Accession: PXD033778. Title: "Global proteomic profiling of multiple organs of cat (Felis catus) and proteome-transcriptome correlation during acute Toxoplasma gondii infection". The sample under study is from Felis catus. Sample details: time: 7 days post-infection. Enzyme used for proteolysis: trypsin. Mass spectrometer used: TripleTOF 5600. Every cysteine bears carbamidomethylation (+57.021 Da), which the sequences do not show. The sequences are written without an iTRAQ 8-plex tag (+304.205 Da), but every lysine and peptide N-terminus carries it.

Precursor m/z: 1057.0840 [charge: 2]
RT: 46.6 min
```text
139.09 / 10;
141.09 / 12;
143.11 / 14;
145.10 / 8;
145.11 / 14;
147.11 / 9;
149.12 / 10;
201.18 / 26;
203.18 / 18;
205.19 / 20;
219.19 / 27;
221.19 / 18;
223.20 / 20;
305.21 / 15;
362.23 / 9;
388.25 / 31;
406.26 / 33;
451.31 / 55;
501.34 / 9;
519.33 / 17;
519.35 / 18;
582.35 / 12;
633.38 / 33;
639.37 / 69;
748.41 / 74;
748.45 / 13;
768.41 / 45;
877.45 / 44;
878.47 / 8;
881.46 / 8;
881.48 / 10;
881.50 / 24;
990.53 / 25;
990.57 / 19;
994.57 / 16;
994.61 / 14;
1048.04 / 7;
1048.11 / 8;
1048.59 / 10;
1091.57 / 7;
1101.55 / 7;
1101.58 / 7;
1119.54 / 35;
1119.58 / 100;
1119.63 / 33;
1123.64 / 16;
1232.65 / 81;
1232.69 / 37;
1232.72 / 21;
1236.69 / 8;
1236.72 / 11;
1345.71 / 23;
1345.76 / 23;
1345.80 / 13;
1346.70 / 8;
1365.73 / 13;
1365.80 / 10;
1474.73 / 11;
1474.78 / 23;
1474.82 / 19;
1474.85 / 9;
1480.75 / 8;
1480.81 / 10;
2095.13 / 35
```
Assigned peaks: 451.31 [y(1)], 582.35 [y(2)], 639.37 [y(3)], 768.41 [y(4)], 881.50 [y(5)], 994.61 [y(6)], 1123.64 [y(7)], 1236.72 [y(8)], 1365.73 [y(9)], 1480.81 [y(10)], 406.26 [b(1)], 519.35 [b(2)], 633.38 [b(3)], 748.41 [b(4)], 877.45 [b(5)], 990.53 [b(6)], 1119.58 [b(7)], 1232.65 [b(8)], 1345.76 [b(9)], 1474.78 [b(10)], 501.34 [b(2)-H2O], 1101.58 [b(7)-H2O], 1091.57 [a(7)], 1048.59 [precursor-NH3 2+], 305.21 [whole tag]
Proposed peptide: TLNDELEIIEGMK
Conf.: secure, 99%
Formula: C78[13C]14H157N21[15N]2O30S
Intensity explained: 55%
Bonds covered: 12 of 12
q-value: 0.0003
Protein's organism: Felis catus
Measured neutral mass: 2112.153 Da